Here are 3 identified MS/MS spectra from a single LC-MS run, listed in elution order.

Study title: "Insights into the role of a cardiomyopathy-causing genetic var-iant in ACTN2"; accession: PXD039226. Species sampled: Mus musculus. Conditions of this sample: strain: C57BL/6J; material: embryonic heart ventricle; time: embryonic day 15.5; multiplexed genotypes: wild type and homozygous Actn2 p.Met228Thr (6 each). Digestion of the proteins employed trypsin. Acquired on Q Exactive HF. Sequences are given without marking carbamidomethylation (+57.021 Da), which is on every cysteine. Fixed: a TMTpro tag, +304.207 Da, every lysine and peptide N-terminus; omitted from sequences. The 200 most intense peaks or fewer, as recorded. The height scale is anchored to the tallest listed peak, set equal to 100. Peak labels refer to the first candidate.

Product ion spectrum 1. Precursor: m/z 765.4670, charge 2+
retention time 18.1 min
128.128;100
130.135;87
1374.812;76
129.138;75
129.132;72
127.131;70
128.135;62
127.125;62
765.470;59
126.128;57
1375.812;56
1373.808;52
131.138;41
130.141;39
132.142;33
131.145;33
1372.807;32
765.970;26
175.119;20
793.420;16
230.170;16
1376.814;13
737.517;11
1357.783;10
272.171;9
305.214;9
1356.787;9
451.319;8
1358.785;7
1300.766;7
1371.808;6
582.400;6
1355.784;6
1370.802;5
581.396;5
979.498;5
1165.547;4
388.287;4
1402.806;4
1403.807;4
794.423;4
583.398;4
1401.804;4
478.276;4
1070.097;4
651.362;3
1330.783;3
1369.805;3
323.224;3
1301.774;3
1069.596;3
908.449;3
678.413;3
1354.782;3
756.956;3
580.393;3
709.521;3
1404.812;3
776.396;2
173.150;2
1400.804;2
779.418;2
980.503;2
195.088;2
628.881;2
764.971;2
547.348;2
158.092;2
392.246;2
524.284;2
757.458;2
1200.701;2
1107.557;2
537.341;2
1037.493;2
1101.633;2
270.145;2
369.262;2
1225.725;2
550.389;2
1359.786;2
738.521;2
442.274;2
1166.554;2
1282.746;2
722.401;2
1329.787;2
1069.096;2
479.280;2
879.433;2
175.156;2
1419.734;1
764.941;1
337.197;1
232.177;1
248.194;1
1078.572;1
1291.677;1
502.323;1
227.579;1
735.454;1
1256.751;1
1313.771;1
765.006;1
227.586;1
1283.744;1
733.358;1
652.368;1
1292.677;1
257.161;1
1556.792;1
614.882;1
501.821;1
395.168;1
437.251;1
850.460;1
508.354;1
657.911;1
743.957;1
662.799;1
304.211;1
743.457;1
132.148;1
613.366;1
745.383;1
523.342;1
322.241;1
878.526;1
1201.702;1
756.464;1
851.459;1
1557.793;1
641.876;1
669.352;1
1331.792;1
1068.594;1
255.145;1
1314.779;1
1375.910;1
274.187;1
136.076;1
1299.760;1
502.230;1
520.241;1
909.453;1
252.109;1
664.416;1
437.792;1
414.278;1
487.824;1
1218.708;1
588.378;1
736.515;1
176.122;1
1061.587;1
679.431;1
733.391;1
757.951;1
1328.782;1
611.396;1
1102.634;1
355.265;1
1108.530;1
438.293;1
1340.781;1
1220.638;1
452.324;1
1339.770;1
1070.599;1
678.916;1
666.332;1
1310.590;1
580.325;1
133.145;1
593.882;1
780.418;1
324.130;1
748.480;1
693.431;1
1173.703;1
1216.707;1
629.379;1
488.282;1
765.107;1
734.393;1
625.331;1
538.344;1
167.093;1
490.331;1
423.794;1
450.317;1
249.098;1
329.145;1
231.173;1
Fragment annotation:
  175.12 y1 +R
  274.19 y2 +V
  437.25 y3 +Y
  524.28 y4 +S
  625.33 y5 +T
  793.42 y7 +PA
  737.52 b1 +K
  547.35 b5(2+)
  1256.75 b6 +Y
  628.88 b6(2+)
  678.41 b7(2+) +V
  158.09 y1-NH3
  257.16 y2-NH3
  776.40 y7-NH3
  709.52 a1
  756.46 p-H2O(2+)
  756.96 p-NH3(2+)
  765.47 p(2+)
  136.08 Imm-Y
  305.21 cleaved tag
  126.13 tag reporter
  127.13 tag reporter
  127.13 tag reporter
  128.13 tag reporter
  128.14 tag reporter
  129.13 tag reporter
  129.14 tag reporter
  130.14 tag reporter
  130.14 tag reporter
  131.14 tag reporter
  131.15 tag reporter
  132.14 tag reporter
  132.15 tag reporter
  133.15 tag reporter
  176.12 y1+i
  629.38 b6(2+)+i
  678.92 b7(2+)+i
  738.52 b1+i
  757.46 p-NH3(2+)+i
  765.97 p(2+)+i
  794.42 y7+i
Best match: KPATSYVR
Estimated confidence: firm, 98%

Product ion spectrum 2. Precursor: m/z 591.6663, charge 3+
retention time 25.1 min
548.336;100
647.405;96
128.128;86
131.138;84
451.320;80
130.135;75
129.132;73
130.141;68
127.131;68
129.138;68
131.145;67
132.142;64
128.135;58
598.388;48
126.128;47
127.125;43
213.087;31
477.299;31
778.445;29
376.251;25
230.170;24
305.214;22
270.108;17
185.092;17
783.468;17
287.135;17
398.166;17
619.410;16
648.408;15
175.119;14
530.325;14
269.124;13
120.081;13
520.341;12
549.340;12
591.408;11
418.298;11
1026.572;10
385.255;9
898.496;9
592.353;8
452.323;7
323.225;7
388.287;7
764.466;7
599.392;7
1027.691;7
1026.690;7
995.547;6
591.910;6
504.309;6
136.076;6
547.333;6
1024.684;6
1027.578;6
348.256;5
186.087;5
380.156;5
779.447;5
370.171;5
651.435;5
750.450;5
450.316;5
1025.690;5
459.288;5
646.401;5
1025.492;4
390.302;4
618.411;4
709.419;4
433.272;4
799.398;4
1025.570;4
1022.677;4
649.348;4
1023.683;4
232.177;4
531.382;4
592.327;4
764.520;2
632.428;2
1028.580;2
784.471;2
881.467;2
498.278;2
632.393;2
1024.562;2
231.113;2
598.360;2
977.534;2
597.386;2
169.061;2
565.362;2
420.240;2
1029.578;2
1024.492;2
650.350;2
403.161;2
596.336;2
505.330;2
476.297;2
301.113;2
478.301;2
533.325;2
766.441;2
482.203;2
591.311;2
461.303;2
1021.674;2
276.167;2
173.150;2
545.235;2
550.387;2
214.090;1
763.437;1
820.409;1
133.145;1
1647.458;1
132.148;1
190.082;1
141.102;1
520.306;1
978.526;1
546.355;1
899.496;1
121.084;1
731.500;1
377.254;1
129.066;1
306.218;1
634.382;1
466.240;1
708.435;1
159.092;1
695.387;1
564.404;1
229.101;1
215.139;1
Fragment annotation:
  451.32 y1 +K
  598.39 y2 +F
  783.47 y4 +GQ
  898.50 y5 +D
  995.55 y6 +P
  498.28 y6(2+)
  376.25 b1 +A
  477.30 b2 +T
  548.34 b3 +A
  647.41 b4 +V
  778.45 b5 +M
  708.44 y3-H2O
  709.42 y3-NH3
  766.44 y4-NH3
  881.47 y5-NH3
  977.53 y6-H2O
  978.53 y6-NH3
  459.29 b2-H2O
  530.33 b3-H2O
  348.26 a1
  520.34 a3
  619.41 a4
  750.45 a5
  185.09 int(PD-CO)
  186.09 int(GQ)
  213.09 int(PD)
  229.10 int(MP)
  270.11 int(PDG)
  301.11 int(DGQ)
  398.17 int(PDGQ)
  545.24 int(PDGQF)
  120.08 Imm-F
  305.21 cleaved tag
  126.13 tag reporter
  127.13 tag reporter
  127.13 tag reporter
  128.13 tag reporter
  128.14 tag reporter
  129.13 tag reporter
  129.14 tag reporter
  130.14 tag reporter
  130.14 tag reporter
  131.14 tag reporter
  131.15 tag reporter
  132.14 tag reporter
  132.15 tag reporter
  133.15 tag reporter
  121.08 Imm-F+i
  214.09 int(PD)+i
  306.22 cleaved tag+i
  377.25 b1+i
  452.32 y1+i
  478.30 b2+i
  549.34 b3+i
  599.39 y2+i
  648.41 b4+i
  779.45 b5+i
  784.47 y4+i
  899.50 y5+i
Best match: ATAVMPDGQFK
Estimated confidence: firm, 99%

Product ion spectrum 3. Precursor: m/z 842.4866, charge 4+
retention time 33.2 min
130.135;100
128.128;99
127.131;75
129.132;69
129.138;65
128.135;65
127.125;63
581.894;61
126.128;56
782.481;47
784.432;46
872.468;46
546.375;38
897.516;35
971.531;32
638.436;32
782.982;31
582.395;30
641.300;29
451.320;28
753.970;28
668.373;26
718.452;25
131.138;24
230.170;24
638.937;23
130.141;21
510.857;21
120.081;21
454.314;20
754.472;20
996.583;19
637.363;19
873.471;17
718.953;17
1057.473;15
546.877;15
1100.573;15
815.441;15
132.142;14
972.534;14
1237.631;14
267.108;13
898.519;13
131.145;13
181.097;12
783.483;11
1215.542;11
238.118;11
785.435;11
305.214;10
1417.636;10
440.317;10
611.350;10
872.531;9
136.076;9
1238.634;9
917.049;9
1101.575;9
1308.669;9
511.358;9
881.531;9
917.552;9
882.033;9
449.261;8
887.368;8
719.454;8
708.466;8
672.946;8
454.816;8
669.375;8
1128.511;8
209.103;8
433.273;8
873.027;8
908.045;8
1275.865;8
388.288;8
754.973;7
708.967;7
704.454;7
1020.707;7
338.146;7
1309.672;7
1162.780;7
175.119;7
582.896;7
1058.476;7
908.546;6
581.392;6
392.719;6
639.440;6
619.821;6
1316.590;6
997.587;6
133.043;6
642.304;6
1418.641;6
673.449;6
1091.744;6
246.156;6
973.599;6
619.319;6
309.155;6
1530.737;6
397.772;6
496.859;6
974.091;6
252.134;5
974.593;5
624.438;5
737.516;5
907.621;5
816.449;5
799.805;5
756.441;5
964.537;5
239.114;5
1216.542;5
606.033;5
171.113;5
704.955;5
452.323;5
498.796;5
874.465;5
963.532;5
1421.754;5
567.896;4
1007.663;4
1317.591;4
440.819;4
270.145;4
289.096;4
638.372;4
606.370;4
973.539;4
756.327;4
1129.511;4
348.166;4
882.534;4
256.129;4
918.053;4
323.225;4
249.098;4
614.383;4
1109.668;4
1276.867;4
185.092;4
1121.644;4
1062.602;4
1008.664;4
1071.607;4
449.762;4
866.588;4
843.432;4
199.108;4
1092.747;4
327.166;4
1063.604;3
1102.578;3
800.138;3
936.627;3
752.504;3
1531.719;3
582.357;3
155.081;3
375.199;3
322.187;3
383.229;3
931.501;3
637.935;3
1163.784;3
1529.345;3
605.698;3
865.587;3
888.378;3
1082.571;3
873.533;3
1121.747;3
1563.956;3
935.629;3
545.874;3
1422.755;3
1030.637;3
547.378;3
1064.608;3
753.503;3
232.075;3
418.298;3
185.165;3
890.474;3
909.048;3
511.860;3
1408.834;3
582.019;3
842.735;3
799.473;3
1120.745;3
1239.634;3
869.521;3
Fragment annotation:
  451.32 y1 +K
  611.35 y2 +C
  668.37 y3 +G
  815.44 y4 +F
  872.47 y5 +G
  971.53 y6 +V
  1100.57 y7 +E
  1237.63 y8 +H
  619.32 y8(2+)
  1308.67 y9 +A
  1421.75 y10 +L
  737.52 b1 +K
  397.77 b2(2+) +G
  907.62 b3 +L
  454.31 b3(2+)
  1020.71 b4 +I
  510.86 b4(2+)
  1091.74 b5 +A
  546.38 b5(2+)
  1162.78 b6 +A
  581.89 b6(2+)
  1275.87 b7 +I
  638.44 b7(2+)
  718.45 b8(2+) +C
  753.97 b9(2+) +A
  1563.96 b10 +G
  782.48 b10(2+)
  881.53 b12(2+) +PT
  917.05 b13(2+) +A
  973.60 b14(2+) +L
  799.47 b18(3+)
  1082.57 y7-H2O
  872.53 b12-H2O(2+)
  908.05 b13-H2O(2+)
  155.08 int(GP)
  171.11 int(GL)
  181.10 int(PT-H2O)
  199.11 int(PT)
  209.10 int(AH)
  232.08 int(CA)
  238.12 int(GPT-H2O)
  239.11 int(HE-CO)
  249.10 int(HE-H2O)
  252.13 int(PTA-H2O)
  256.13 int(GPT)
  267.11 int(HE)
  270.15 int(PTA)
  289.10 int(CAG)
  322.19 int(LAH)
  327.17 int(AGPT)
  338.15 int(AHE)
  383.23 int(PTAL)
  120.08 Imm-F
  133.04 Imm-C(cam)
  305.21 cleaved tag
  126.13 tag reporter
  127.13 tag reporter
  127.13 tag reporter
  128.13 tag reporter
  128.14 tag reporter
  129.13 tag reporter
  129.14 tag reporter
  130.14 tag reporter
  130.14 tag reporter
  131.14 tag reporter
  131.15 tag reporter
  132.14 tag reporter
  452.32 y1+i
  454.82 b3(2+)+i
  511.36 b4(2+)+i
  511.86 b4(2+)+2i
  546.88 b5(2+)+i
  547.38 b5(2+)+2i
  582.40 b6(2+)+i
  582.90 b6(2+)+2i
  619.82 y8(2+)+i
  638.94 b7(2+)+i
  639.44 b7(2+)+2i
  669.38 y3+i
  718.95 b8(2+)+i
  719.45 b8(2+)+2i
  754.47 b9(2+)+i
  754.97 b9(2+)+2i
  782.98 b10(2+)+i
  783.48 b10(2+)+2i
  799.81 b18(3+)+i
  800.14 b18(3+)+2i
  816.45 y4+i
  873.03 b12-H2O(2+)+i
  873.47 y5+i
  873.53 b12-H2O(2+)+2i
  882.03 b12(2+)+i
  882.53 b12(2+)+2i
  908.55 b13-H2O(2+)+i
  909.05 b13-H2O(2+)+2i
  917.55 b13(2+)+i
  918.05 b13(2+)+2i
  972.53 y6+i
  973.54 y6+2i
  1092.75 b5+i
  1101.58 y7+i
  1102.58 y7+2i
  1163.78 b6+i
  1238.63 y8+i
  1239.63 y8+2i
  1276.87 b7+i
  1309.67 y9+i
  1422.76 y10+i
Best match: KGLIAAICAGPTALLAHEVGFGCK
Estimated confidence: firm, 99%
Probably co-isolated: QFGFIVLTTSAGIMDHEEAR (3+, m/z 842.77): y1 175.12, y2 246.16, y3 375.20, b3 637.36, y5 641.30, y6 756.33, b4 784.43, y7 887.37, b5 897.52, b6 996.58, y9 1057.47, b7 1109.67, y10 1128.51, y11 1215.54, y12 1316.59, y13 1417.64